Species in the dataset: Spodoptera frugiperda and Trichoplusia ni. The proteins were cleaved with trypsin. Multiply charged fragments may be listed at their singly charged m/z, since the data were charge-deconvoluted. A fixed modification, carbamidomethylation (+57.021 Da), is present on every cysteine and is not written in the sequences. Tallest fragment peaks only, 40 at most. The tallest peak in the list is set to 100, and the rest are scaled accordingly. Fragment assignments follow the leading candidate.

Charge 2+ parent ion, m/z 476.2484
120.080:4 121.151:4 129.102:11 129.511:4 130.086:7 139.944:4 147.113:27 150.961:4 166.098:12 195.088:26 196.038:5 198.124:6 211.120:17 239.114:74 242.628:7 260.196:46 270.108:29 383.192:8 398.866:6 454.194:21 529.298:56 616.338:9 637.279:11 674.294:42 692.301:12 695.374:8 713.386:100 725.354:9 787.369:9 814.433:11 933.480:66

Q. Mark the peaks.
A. 147.113: y1, 260.196: y2, 529.298: y5, 616.338: y6, 713.386: y7, 814.433: y8, 239.114: b2, 692.301: b7, 129.102: y1-18, 130.086: y1-17, 695.374: y7-18, 674.294: b7-18, 787.369: b8-18, 211.120: a2, 270.108: internal-PGD, 383.192: internal-TPSP, 454.194: internal-PSPGD

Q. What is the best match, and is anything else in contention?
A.
  HTPSPGDIK | 99%

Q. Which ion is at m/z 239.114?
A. What appears at m/z 239.114 is b2, namely the first 2 residues (HT), charge 1+.